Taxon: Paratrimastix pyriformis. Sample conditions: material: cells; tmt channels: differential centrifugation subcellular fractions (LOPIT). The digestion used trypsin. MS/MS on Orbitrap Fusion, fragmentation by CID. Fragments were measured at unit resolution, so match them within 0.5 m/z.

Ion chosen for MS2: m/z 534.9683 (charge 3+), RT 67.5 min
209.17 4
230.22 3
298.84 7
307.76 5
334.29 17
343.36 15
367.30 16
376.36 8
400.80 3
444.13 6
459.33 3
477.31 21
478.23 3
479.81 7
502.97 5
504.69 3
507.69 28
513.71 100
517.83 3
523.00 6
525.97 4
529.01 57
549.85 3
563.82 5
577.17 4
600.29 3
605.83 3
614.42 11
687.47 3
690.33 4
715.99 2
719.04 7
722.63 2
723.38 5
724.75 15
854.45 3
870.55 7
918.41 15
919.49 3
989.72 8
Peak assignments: y1 +K[TMT6plex] (376.36), y2 +T (477.31), y3 +H (614.42), y3(2+) (307.76), y5(2+) +DA (400.80), y7(2+) +IL (513.71), b3 +[TMT6plex]-AM[Oxidation]E (577.17), b4 +I (690.33), b6 +LD (918.41), b7 +A (989.72), b8(2+) +H (563.82), y2-18 (459.33), y4(2+) or y7(3+) (343.36), precursor-18(3+) (529.01), y2 M+1 (478.23), b6 M+1 (919.49)
Rank 1: [TMT6plex]-AM[Oxidation]EILDAHTK[TMT6plex]
Match confidence: 99%
Modifications: a TMT 6/10/11-plex tag on the N-terminus, oxidation on M2 and a TMT 6/10/11-plex tag on K10
Share of listed intensity explained: 62%
Bond coverage: 7 of 9
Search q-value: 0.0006
Organism: Paratrimastix pyriformis
Precursor neutral mass: 1601.883 Da